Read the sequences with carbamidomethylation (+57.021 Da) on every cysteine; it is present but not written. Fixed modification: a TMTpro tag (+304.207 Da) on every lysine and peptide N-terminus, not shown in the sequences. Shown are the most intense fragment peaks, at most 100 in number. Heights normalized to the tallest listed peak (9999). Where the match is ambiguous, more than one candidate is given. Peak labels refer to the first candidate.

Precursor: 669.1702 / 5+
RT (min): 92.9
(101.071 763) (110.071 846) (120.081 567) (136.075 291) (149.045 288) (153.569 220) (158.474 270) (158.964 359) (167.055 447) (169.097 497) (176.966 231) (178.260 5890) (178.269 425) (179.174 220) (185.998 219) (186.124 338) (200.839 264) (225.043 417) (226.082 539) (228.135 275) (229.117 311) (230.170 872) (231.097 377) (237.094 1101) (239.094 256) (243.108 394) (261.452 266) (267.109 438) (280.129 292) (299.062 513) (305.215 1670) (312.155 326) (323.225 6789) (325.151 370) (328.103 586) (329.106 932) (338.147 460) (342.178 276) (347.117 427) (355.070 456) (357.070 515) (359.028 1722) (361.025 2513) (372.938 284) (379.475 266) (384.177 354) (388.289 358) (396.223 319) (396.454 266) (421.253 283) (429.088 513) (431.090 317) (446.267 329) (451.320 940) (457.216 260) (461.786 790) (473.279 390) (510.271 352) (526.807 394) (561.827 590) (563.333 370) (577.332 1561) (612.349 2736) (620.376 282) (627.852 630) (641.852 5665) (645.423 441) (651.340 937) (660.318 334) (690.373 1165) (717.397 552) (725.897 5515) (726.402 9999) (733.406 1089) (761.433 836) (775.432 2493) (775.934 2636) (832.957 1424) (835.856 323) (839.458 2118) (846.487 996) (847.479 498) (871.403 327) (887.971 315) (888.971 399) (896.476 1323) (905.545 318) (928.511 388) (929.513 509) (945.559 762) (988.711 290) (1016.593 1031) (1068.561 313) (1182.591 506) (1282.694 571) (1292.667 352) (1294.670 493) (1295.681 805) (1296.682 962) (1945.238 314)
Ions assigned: 451.320: y1 +K, 461.786: y5(2+), 561.827: y7(2+) +AE, 612.349: y8(2+) +T, 726.402: y10(2+) +LD, 775.934: y11(2+) +V, 832.957: y12(2+) +N, 733.406: b4, 846.487: b5 +L, 945.559: b6 +V, 1016.593: b7 +A, 577.332: b8(2+) +H, 1282.694: b9 +E, 641.852: b9(2+), 690.373: b10(2+) +P, 725.897: b11(2+) +A, 775.432: b12(2+) +V, 839.458: b13(2+) +Q, 896.476: b14(2+) +N, 905.545: y5-NH3, 717.397: y10-H2O(2+), 1296.682: y21-NH3(2+), 887.971: b14-NH3(2+), 169.097: int(PA), 228.135: int(VQ), 229.117: int(LD), 243.108: int(QN), 267.109: int(HE), 338.147: int(AHE), 342.178: int(VQN), 396.223: int(PAVQ), 421.253: int(LVAH), 101.071: imm. Q, 110.071: imm. H, 305.215: cleaved tag
Hits:
  LEGELVAHEPAVQNVLDTAESLRDK: 99%
Chemical formula: C133[13C]14H243N35[15N]4O48 | Mass error: +0.7 ppm | Share of listed intensity explained: 55% | Bond coverage: 16 of 24 | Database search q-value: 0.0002 | Taxon: Mus musculus | Neutral mass: 3340.815 Da

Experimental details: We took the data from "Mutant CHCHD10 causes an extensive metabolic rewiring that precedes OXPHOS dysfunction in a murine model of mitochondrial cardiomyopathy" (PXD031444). The specimen is from Mus musculus. Digestion enzyme: trypsin. Spectra were recorded on Orbitrap Fusion Lumos using HCD fragmentation.